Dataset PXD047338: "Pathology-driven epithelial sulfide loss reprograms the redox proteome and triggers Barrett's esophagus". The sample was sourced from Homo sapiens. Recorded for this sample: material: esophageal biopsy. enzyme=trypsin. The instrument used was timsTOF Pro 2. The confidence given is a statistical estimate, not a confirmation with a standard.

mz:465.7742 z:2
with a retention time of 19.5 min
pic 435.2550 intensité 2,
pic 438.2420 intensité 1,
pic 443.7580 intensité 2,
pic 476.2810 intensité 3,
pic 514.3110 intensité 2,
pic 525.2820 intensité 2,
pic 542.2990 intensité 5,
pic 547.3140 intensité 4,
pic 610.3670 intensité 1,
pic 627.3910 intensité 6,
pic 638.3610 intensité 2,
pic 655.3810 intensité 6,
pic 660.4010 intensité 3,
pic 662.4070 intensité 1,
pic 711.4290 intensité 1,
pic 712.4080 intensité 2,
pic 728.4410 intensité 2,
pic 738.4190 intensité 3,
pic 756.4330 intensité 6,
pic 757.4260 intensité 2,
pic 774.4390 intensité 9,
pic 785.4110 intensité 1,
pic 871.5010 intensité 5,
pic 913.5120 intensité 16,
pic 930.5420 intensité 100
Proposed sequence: RNLASITR, probability 0.99
Calculated mass: 929.5407 Da | Error: -7.3 ppm | Share of listed intensity explained: 79% | Bonds covered: 7 of 7 | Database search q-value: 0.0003 | Protein: Scinderin (SCIN, Q9Y6U3) | Location: 517-524
Fragment annotation: 438.2420 is b4-NH3+, 476.2810 is y4+, 542.2990 is b5+, 547.3140 is y5+, 627.3910 is a6+, 638.3610 is b6-NH3+, 655.3810 is b6+, 660.4010 is y6+, 738.4190 is b7-H2O+, 756.4330 is b7+, 774.4390 is y7+, 930.5420 is precursor+